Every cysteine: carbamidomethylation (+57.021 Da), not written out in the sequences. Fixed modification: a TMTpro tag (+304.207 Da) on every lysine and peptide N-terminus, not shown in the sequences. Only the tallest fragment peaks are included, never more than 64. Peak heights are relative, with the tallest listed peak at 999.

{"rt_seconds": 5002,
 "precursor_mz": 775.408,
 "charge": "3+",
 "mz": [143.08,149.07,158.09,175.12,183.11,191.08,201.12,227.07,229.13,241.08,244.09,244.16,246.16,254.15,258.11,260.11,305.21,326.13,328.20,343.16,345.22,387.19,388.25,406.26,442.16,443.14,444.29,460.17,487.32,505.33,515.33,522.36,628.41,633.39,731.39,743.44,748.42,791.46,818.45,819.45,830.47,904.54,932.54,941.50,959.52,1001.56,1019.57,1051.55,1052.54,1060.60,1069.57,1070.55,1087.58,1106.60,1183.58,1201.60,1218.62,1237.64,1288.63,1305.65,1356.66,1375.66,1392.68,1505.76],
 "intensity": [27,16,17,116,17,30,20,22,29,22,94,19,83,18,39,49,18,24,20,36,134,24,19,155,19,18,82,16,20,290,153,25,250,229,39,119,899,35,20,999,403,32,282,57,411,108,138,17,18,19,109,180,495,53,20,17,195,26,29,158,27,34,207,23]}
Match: TVQDALSSMQESDIAVVAR
P(correct): 0.99
Monoisotopic mass: 2323.2014 Da
Share of listed intensity explained: 95%
Bond coverage: 18 of 18
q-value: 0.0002
Protein's organism: Rattus norvegicus
Precursor neutral mass: 2323.202 Da
Annotated peaks: 175.12 y1, 246.16 y2, 345.22 y3, 444.29 y4, 515.33 y5, 628.41 y6, 743.44 y7, 830.47 y8, 959.52 y9, 1087.58 y10, 1218.62 y11, 1305.65 y12, 1392.68 y13, 1505.76 y14, 406.26 b1, 505.33 b2, 633.39 b3, 748.42 b4, 819.45 b5, 932.54 b6, 1019.57 b7, 1106.60 b8, 1237.64 b9, 158.09 y1-NH3, 229.13 y2-NH3, 328.20 y3-NH3, 941.50 y9-H2O, 1069.57 y10-H2O, 1070.55 y10-NH3, 1288.63 y12-NH3, 1375.66 y13-NH3, 487.32 b2-H2O, 731.39 b4-NH3, 1001.56 b7-H2O, 791.46 a5, 904.54 a6, 183.11 int(LS-H2O), 201.12 int(LS), 244.09 int(QD), 258.11 int(QE), 260.11 int(MQ), 343.16 int(VQD), 387.19 int(DALS), 460.17 int(QESD), 305.21 tag ion

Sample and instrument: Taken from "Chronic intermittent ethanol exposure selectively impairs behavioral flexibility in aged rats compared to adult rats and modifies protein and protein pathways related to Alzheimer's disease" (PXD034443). Organism(s): Rattus norvegicus. The proteins were cleaved with trypsin. The spectra were recorded on Q Exactive HF.